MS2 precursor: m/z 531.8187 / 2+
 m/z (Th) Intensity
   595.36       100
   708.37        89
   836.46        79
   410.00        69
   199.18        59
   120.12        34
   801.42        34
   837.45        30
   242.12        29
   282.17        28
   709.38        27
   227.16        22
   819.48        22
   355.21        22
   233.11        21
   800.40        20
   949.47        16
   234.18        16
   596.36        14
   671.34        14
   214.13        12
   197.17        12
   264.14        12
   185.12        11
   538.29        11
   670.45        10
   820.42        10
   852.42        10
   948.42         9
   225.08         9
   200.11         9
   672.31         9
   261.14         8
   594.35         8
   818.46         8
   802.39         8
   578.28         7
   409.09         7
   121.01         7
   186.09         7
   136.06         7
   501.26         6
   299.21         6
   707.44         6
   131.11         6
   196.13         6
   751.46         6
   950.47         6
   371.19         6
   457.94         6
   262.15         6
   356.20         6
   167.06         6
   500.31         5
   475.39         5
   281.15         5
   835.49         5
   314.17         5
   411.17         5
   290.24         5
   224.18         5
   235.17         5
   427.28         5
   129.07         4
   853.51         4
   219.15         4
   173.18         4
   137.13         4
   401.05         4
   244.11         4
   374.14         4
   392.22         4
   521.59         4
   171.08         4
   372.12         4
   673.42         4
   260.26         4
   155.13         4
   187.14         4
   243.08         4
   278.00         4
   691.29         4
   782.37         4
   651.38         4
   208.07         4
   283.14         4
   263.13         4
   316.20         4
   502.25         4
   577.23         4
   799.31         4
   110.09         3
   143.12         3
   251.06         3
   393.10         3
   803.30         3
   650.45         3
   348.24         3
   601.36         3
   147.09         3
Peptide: LLQLGQQPR(+10)
ID confidence: very strong
PTMs: a heavy SILAC label on R9
Formula: C40[13C]6H81N11[15N]4O13
Calculated mass: 1061.6221 Da
Protein match: Plakophilin-3 (PKP3, Q9Y446)
Location: 54-62
Measured neutral mass: 1061.623 Da
What each peak is: y5+ (595.36) | y6+ (708.37) | y7+ (836.46) | a2+ (199.18) | y7+ isotope (837.45) | y2+ (282.17) | y6+ isotope (709.38) | b2+ (227.16) | y7-NH3+ (819.48) | b3+ (355.21) | y8+ (949.47) | y5+ isotope (596.36) | y2-H2O+ (264.14) | y1+ (185.12) | y4+ (538.29) | y7-NH3+ isotope (820.42) | y7-H2O+ (818.46) | y5-NH3+ (578.28) | y8+ isotope (950.47) | b3+ isotope (356.20) | y1-H2O+ (167.06) | y3-H2O+ (392.22)

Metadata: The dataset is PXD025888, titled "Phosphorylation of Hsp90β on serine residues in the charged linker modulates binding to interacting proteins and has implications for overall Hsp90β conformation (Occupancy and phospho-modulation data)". The sample under study is from Homo sapiens. The peptides were measured on Orbitrap Fusion. MS2 resolution: low (0.5 m/z tolerance).